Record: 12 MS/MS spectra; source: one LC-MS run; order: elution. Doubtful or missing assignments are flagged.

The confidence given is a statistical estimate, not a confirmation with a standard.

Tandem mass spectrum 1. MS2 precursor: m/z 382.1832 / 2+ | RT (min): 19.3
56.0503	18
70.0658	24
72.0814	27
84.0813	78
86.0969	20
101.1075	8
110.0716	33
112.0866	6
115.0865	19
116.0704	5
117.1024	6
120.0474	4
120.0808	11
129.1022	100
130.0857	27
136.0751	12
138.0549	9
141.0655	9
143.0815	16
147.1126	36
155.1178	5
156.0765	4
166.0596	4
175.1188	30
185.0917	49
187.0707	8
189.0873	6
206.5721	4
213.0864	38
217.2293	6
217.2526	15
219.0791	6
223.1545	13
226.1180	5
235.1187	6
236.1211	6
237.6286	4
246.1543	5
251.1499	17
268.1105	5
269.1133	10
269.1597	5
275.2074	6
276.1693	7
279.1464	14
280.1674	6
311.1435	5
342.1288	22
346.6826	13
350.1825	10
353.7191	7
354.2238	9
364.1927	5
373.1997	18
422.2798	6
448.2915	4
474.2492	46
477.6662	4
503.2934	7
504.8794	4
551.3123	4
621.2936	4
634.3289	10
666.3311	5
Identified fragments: 175.12 is y1 +R; 246.15 is y2 +A; 474.25 is y4 +PM; 237.63 is y4²⁺; 311.14 is y5²⁺ +M[Oxidation]; 143.08 is b2 +AA; 279.15 is y5-CH4SO²⁺; 226.12 is b3-CH4SO; 115.09 is a2; 350.18 is parent-CH4SO²⁺; 70.07 is immonium P; 112.09 is immonium R-NH3
Call: AAM[Oxidation]PMAR [0.90]
Formula: C30H54N10O9S2 | Calculated mass: 762.3517 Da

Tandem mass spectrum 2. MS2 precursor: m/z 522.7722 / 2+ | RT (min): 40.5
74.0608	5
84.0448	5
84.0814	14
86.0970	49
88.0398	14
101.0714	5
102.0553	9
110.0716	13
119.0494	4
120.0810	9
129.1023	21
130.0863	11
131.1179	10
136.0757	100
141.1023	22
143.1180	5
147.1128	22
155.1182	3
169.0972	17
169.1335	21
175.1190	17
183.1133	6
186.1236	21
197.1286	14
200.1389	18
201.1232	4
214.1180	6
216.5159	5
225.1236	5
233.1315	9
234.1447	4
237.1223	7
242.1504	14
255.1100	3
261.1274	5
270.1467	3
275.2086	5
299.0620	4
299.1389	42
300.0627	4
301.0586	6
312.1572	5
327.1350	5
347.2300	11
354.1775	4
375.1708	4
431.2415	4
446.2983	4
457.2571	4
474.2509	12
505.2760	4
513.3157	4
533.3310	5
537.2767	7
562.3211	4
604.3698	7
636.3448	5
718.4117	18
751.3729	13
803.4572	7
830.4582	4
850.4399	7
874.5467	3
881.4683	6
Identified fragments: 147.11 is y1 +K; 347.23 is y3 +SL; 446.30 is y4 +V; 533.33 is y5 +S; 604.37 is y6 +A; 718.41 is y7 +N; 881.47 is y8 +Y; 327.14 is b2 +YY; 129.10 is y1-H2O; 130.09 is y1-NH3; 299.14 is a2; 84.08 is immonium K-NH3; 86.10 is immonium L/I; 136.08 is immonium Y
Call: YYNASVSLK [0.99]
Formula: C48H73N11O15 | Calculated mass: 1043.5288 Da

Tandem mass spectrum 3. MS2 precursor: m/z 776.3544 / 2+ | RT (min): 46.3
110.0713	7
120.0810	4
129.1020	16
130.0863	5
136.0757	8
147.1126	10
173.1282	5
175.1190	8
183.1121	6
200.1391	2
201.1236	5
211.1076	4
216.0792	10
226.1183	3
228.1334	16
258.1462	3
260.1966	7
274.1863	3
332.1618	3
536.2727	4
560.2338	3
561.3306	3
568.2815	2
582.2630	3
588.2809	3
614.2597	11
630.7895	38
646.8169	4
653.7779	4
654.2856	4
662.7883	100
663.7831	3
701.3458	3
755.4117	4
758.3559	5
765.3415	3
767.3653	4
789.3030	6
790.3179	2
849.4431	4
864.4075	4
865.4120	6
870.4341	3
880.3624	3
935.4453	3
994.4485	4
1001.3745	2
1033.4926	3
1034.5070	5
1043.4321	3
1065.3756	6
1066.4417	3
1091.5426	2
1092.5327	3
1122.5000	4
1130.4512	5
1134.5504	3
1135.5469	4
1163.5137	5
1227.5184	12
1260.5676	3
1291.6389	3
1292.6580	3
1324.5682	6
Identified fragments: 147.11 is y1 +K; 260.20 is y2 +L; 536.27 is y4 +M[Oxidation]E; 765.34 is y6 +ND; 880.36 is y7 +D; 1043.43 is y8 +Y; 1227.52 is y10 +PS; 614.26 is y10²⁺; 1324.57 is y11 +P; 662.79 is y11²⁺; 228.13 is b2 +LN; 129.10 is y1-H2O; 130.09 is y1-NH3; 701.35 is y6-CH4SO; 1163.51 is y10-CH4SO; 582.26 is y10-CH4SO²⁺; 1260.57 is y11-CH4SO; 630.79 is y11-CH4SO²⁺; 653.78 is y11-H2O²⁺; 211.11 is b2-NH3; 200.14 is a2; 560.23 is internal-PPSYD; 136.08 is immonium Y; 654.29 is y11-H2O²⁺ M+1
Call: LNPPSYDNDM[Oxidation]ELK [0.99]
Formula: C66H102N16O25S | Calculated mass: 1550.6923 Da

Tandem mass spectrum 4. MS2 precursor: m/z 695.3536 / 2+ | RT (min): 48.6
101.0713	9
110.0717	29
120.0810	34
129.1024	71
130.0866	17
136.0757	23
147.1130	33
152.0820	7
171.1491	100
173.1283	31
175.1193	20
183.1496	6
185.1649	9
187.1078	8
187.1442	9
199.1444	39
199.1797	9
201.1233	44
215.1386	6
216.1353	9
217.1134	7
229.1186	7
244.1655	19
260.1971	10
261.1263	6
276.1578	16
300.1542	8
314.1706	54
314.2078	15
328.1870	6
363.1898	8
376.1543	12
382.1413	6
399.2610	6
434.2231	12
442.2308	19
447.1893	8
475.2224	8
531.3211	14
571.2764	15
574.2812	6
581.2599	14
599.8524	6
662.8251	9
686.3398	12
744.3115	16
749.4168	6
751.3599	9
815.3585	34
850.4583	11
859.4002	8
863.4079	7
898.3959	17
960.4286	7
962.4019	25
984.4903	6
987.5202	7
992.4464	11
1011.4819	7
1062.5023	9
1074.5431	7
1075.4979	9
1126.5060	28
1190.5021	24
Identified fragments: 147.11 is y1 +K; 260.20 is y2 +L; 531.32 is y5 +PSS; 749.42 is y7 +AF; 850.46 is y8 +T; 987.52 is y9 +H; 1074.54 is y10 +S; 859.40 is b8; 129.10 is y1-H2O; 130.09 is y1-NH3; 686.34 is parent-H2O²⁺; 110.07 is immonium H; 120.08 is immonium F
Call: DSLSHTAFPSSLK [0.99]
Formula: C61H96N16O21 | Calculated mass: 1388.6936 Da
Likely also present: VVDLM[Oxidation]AYM[Oxidation]ASKE, 2+, precursor 694.83. Ions: 199.14 is b2; 314.17 is b3; 363.19 is y3; 434.22 is y4; 581.26 is y5; 815.36 is y7; 1190.50 is y10

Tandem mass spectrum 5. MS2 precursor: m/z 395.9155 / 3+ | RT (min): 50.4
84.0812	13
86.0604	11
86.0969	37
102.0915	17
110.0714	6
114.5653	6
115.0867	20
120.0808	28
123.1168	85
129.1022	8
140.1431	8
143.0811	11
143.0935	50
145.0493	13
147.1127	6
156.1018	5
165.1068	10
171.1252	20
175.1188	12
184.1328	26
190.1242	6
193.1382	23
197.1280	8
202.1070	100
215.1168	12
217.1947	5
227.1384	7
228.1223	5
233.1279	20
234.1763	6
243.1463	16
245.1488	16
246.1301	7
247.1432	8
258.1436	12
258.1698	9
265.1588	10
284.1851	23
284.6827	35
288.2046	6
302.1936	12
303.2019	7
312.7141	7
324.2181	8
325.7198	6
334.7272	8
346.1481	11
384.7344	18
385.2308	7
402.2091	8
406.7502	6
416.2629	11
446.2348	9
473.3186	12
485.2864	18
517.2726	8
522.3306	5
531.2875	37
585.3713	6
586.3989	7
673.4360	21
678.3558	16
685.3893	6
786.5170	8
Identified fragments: 147.11 is y1 +K; 473.32 is y4 +GLR; 586.40 is y5 +I; 673.44 is y6 +S; 786.52 is y7 +L; 522.33 is y10²⁺ +SGL; 143.08 is b2 +AA; 129.10 is y1-H2O; 115.09 is a2; 84.08 is immonium K-NH3; 86.10 is immonium L/I
Call: AASGLLSIGLRK [0.90]
Formula: C52H96N16O15 | Calculated mass: 1184.7241 Da

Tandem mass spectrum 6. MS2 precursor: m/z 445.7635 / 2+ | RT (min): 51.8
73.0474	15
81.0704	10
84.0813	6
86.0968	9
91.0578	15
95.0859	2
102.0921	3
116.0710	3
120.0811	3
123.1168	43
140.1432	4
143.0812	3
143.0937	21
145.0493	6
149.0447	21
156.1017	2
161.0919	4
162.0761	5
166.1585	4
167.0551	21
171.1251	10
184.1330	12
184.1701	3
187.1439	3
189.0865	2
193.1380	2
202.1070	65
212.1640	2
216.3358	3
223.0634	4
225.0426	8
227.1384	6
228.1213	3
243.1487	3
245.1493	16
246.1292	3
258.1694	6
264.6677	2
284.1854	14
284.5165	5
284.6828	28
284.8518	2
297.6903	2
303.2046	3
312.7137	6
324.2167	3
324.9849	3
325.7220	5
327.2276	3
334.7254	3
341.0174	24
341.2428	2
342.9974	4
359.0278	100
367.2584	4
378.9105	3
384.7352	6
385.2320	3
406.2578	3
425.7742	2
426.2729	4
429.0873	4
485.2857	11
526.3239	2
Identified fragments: 189.09 is b2 +ST; 161.09 is a2; 84.08 is immonium K-NH3; 86.10 is immonium L/I
Call: STLELSLK [0.60] or something unlisted [0.40]

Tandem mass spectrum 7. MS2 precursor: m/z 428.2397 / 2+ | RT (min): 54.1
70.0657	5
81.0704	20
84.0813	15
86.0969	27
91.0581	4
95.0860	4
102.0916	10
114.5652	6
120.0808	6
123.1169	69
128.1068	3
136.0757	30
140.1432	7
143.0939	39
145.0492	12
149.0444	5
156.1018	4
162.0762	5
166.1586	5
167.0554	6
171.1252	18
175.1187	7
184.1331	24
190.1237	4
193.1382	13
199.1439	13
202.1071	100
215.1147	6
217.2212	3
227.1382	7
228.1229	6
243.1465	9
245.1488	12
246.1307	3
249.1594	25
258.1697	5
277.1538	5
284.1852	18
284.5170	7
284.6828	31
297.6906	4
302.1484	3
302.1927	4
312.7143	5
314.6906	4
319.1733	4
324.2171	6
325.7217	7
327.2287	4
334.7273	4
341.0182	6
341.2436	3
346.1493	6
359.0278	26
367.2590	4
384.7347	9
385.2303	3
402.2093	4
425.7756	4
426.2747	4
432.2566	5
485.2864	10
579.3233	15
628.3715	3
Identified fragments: 175.12 is y1 +R; 319.17 is y3 +SG; 432.26 is y4 +L; 579.32 is y5 +F; 277.15 is b2 +YI; 215.11 is y2-NH3; 302.15 is y3-NH3; 249.16 is a2; 86.10 is immonium L/I; 120.08 is immonium F; 136.08 is immonium Y
Call: YIFLSGR [0.98]
Formula: C41H62N10O10 | Calculated mass: 854.4650 Da

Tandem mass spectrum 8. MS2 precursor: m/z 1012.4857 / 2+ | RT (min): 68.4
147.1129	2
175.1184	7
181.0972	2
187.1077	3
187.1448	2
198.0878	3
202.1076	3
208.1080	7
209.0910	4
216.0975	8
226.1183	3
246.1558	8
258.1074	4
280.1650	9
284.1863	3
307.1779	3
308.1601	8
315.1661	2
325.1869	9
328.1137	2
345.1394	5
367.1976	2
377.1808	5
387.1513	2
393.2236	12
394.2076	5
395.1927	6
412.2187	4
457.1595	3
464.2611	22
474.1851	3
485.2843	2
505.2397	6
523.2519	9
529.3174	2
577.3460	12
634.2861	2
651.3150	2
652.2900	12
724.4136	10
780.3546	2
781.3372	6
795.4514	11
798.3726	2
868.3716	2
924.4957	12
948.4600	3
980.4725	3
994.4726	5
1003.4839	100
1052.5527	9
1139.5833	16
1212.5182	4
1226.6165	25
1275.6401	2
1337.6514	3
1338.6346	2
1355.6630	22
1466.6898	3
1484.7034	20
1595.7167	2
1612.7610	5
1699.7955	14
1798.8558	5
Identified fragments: 175.12 is y1 +R; 246.16 is y2 +A; 393.22 is y3 +F; 464.26 is y4 +A; 577.35 is y5 +I; 724.41 is y6 +F; 795.45 is y7 +A; 924.50 is y8 +E; 1052.55 is y9 +Q; 1139.58 is y10 +S; 1226.62 is y11 +S; 1355.66 is y12 +E; 1484.70 is y13 +E; 1612.76 is y14 +Q; 1699.80 is y15 +S; 1798.86 is y16 +V; 948.46 is y17²⁺ +P; 226.12 is b2 +QP; 325.19 is b3 +V; 412.22 is b4 +S; 1337.65 is y12-H2O; 1338.63 is y12-NH3; 1466.69 is y13-H2O; 208.11 is b2-H2O; 209.09 is b2-NH3; 307.18 is b3-H2O; 308.16 is b3-NH3; 394.21 is b4-H2O; 395.19 is b4-NH3; 523.25 is b5-NH3; 651.32 is b6-H2O; 652.29 is b6-NH3; 780.35 is b7-H2O; 781.34 is b7-NH3; 868.37 is b8-NH3; 1003.48 is parent-H2O²⁺; 187.11 is internal-VS; 198.09 is internal-SQ-H2O; 216.10 is internal-SQ; 258.11 is internal-QE; 315.17 is internal-VSQ; 345.14 is internal-SQE; 387.15 is internal-QEE; 474.19 is internal-SQEE
Call: QPVSQEESSQEAFIAFAR [0.99]
Formula: C88H134N24O31 | Calculated mass: 2022.9647 Da

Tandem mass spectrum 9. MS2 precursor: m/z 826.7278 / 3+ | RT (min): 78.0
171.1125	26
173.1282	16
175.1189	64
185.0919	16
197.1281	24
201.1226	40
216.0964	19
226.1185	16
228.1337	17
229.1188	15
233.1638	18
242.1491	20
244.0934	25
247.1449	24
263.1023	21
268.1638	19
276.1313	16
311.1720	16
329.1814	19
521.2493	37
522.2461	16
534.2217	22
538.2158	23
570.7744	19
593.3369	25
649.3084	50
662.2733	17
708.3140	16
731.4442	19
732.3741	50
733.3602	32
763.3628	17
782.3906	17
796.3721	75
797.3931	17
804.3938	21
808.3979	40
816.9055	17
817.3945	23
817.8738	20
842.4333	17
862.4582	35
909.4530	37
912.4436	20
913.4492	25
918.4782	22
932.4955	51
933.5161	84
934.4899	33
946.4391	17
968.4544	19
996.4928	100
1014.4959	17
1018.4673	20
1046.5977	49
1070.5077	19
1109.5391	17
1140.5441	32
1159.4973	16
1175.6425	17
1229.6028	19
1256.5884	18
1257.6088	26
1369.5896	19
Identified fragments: 175.12 is y1 +R; 521.25 is y4 +AM[Oxidation]Q; 649.31 is y5 +Q; 796.37 is y6 +F; 909.45 is y7 +L; 996.49 is y8 +S; 171.11 is b2 +AV; 329.18 is b4 +TG; 708.31 is b7 +YTD; 1369.59 is b13; 732.37 is y6-CH4SO; 932.50 is y8-CH4SO; 311.17 is b4-H2O; 534.22 is internal-PYTGD; 662.27 is internal-PYTGDQ
Call: AVTGYTDPYTGDQISLFQAM[Oxidation]QR [0.98]
Formula: C108H164N28O37S | Calculated mass: 2477.1533 Da

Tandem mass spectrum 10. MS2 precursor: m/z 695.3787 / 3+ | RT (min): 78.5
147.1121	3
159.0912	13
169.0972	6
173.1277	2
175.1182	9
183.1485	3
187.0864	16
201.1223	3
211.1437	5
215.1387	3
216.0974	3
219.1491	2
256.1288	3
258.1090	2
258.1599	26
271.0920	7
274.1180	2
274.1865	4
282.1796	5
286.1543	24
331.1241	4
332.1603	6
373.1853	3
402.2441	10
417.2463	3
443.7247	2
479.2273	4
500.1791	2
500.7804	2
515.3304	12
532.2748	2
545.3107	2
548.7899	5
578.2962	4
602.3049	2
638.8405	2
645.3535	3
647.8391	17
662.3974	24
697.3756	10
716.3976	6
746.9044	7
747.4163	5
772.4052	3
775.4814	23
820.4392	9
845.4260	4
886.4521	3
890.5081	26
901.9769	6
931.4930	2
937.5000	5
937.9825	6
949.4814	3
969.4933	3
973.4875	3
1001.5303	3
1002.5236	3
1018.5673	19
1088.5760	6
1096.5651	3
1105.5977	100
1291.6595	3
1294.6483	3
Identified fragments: 175.12 is y1 +R; 545.31 is y4 +DVR; 886.45 is y7 +PED; 443.72 is y7²⁺; 1096.57 is y9 +PL; 548.79 is y9²⁺; 647.84 is y11²⁺ +PT; 697.38 is y12²⁺ +V; 746.90 is y13²⁺ +V; 820.44 is y14²⁺ +F; 901.98 is y15²⁺ +Y; 937.50 is y16²⁺ +A; 211.14 is b2 +LP; 282.18 is b3 +A; 638.84 is y11-H2O²⁺; 183.15 is a2
Call: LPAYFVVPTPLPEDDVRR [0.99]
Formula: C97H150N24O27 | Calculated mass: 2083.1102 Da
Likely also present: VWSQDLFLQVR, 2+, precursor 695.88. Ions: 274.19 is y2; 286.15 is b2; 373.19 is b3; 402.24 is y3; 515.33 is y4; 662.40 is y5; 775.48 is y6; 890.51 is y7; 1018.57 is y8; 1105.60 is y9

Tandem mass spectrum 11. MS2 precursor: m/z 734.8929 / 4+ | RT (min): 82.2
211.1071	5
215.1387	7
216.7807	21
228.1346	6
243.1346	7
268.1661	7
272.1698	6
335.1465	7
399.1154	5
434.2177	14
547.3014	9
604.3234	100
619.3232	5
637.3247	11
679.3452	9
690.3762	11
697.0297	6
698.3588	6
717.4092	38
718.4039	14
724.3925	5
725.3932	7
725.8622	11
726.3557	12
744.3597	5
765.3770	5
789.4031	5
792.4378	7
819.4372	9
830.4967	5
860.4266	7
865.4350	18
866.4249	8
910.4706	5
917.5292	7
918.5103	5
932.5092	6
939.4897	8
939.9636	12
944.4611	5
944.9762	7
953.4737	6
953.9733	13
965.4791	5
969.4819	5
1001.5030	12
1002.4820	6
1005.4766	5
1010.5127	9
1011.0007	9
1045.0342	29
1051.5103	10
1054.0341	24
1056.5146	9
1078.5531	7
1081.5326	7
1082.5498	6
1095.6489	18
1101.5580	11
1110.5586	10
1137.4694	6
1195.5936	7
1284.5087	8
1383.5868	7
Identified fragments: 335.15 is y2 +C[Carbamidomethyl]R; 434.22 is y3 +V; 547.30 is y4 +L; 604.32 is y5 +G; 717.41 is y6 +L; 830.50 is y7 +L; 917.53 is y8 +S; 969.48 is b9; 789.40 is b14²⁺; 910.47 is b16²⁺ +LE; 953.97 is b17²⁺ +S; 1010.51 is b18²⁺ +L; 1054.03 is b19²⁺ +S; 1110.56 is b20²⁺ +L; 944.98 is b17-H2O²⁺; 1001.50 is b18-H2O²⁺; 1045.03 is b19-H2O²⁺; 1101.56 is b20-H2O²⁺; 215.14 is internal-LE-CO; 243.13 is internal-LE
Call: ALEELAEGRKEDHVLESLSLLGLVC[Carbamidomethyl]R [0.90]
Formula: C126H214N36O42S | Calculated mass: 2935.5437 Da

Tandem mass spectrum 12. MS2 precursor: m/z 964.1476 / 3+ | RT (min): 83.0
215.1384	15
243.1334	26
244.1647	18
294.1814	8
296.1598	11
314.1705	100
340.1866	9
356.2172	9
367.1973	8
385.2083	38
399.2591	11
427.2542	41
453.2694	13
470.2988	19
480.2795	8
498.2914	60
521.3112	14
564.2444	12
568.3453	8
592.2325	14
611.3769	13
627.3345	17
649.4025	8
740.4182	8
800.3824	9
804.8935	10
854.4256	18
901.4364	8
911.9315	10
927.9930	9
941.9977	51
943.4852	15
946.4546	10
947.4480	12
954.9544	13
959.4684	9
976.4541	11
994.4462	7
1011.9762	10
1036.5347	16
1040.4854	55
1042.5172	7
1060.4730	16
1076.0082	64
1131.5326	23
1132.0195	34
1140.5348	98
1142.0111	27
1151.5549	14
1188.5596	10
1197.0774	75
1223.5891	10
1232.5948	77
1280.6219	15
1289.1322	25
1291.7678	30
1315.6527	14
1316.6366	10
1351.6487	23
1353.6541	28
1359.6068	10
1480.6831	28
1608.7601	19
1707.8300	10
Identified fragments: 294.18 is y2 +FK; 521.31 is y4 +NL; 649.40 is y5 +K; 1036.53 is y8 +EEE; 1151.55 is y9 +D; 1280.62 is y10 +E; 1351.65 is y11 +A; 1480.68 is y12 +E; 1608.76 is y13 +K; 804.89 is y13²⁺; 1707.83 is y14 +V; 854.43 is y14²⁺; 911.93 is y15²⁺ +D; 976.45 is y16²⁺ +E; 1011.98 is y17²⁺ +A; 1040.49 is y18²⁺ +G; 1076.01 is y19²⁺ +A; 1140.53 is y20²⁺ +E; 1197.08 is y21²⁺ +I; 1232.59 is y22²⁺ +A; 1289.13 is y23²⁺ +L; 1353.65 is y24²⁺ +E; 314.17 is b3 +ALE; 427.25 is b4 +L; 498.29 is b5 +A; 611.38 is b6 +I; 740.42 is b7 +E; 1131.53 is y20-H2O²⁺; 1132.02 is y20-NH3²⁺; 1188.56 is y21-NH3²⁺; 1223.59 is y22-H2O²⁺; 296.16 is b3-H2O; 480.28 is b5-H2O; 399.26 is a4; 470.30 is a5; 215.14 is internal-LE-CO; 243.13 is internal-LE; 356.22 is internal-LEL; 385.21 is internal-AIEA
Call: ALELAIEAGAEDVKEAEDEEEKNLFK [0.99]
Formula: C125H200N30O48 | Calculated mass: 2889.4131 Da

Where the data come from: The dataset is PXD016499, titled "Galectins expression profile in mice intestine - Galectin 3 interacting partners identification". The sample analysed here came from Mus musculus. Recorded for this sample: strain: C57BL/6; material: jejunum enterocytes. Proteolytic enzyme: trypsin. Fragmentation = HCD.